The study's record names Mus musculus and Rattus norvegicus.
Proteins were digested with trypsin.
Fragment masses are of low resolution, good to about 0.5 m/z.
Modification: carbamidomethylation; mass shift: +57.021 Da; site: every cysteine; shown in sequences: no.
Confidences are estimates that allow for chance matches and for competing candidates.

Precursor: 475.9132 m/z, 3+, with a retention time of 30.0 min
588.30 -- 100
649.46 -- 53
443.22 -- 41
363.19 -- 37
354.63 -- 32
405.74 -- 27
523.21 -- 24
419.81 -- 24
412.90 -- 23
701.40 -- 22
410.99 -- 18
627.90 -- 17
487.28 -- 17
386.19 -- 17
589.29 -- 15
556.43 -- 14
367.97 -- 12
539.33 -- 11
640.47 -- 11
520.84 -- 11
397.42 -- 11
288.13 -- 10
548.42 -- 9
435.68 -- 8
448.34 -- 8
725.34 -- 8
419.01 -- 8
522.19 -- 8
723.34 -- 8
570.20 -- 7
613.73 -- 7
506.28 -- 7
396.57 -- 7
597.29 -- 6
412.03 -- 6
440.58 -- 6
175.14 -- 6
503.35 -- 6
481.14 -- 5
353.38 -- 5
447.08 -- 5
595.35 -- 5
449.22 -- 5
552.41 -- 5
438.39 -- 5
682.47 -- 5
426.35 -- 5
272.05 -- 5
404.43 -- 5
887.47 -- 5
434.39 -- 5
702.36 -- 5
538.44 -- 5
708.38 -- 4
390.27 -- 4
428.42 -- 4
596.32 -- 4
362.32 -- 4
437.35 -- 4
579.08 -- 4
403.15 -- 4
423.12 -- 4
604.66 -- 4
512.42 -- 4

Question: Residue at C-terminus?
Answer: Arginine (R)

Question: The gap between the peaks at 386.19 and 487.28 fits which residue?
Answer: Difference 101.09, in line with threonine (T) (residue mass 101.05).

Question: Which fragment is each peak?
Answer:
175.14 → y1
354.63 → b6-H2O++ or b6-NH3++
363.19 → b6++
386.19 → y3
419.81 → b7++
487.28 → y4
520.84 → b9++
522.19 → b5-NH3
539.33 → b5 or y9-H2O++
548.42 → y9++
588.30 → y5
589.29 → y5 M+1
640.47 → y11-H2O++
649.46 → y11++
701.40 → y6
702.36 → y6 M+1
725.34 → b6
887.47 → y7

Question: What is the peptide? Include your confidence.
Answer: KSDAHWITTPNR (confidence 99%)

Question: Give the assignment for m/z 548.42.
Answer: For m/z 548.42, the assignment is y9++: the last 9 residues (AHWITTPNR), charge 2+.